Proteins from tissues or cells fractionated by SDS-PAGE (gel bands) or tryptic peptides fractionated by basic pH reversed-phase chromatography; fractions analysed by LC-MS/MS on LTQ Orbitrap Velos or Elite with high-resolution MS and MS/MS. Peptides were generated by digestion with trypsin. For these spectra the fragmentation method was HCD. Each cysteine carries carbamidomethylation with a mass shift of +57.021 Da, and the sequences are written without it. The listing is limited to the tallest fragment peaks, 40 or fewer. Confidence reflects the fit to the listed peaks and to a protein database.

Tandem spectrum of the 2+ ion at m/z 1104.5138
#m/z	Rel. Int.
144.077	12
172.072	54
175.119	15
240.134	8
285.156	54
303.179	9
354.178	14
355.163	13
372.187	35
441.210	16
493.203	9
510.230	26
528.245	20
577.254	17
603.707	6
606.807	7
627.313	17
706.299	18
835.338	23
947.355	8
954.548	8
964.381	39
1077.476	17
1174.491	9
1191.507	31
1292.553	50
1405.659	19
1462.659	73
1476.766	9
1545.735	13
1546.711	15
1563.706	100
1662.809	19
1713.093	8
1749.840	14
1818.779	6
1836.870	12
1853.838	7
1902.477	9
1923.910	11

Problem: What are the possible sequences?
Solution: [Carbamyl]-QLSSSVTGLTNIEEENCQR (firm)

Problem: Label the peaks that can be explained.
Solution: 1563.71 is y(13), 1462.66 is y(12), 172.07 is b(1), 285.16 is b(2), 1292.55 is y(10), 964.38 is y(7), 372.19 is b(3), 1191.51 is y(9), 835.34 is y(6), 528.25 is b(5)-H2O, 1405.66 is y(11), 706.30 is y(5), 627.31 is b(6)-H2O, 577.25 is y(4), 1077.48 is y(8), 441.21 is b(4)-H2O, 175.12 is y(1), 354.18 is b(3)-H2O, 355.16 is b(3)-NH3, 144.08 is a(1), 303.18 is y(2), 1174.49 is y(9)-NH3, 947.36 is y(7)-NH3

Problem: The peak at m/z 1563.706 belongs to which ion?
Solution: It is y(13) at m/z 1563.706: the last 13 residues (TGLTNIEEENCQR), charge 1+.

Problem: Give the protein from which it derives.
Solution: Ras GTPase-activating-like protein IQGAP1 (IQGAP1, P46940), residues 478 to 496.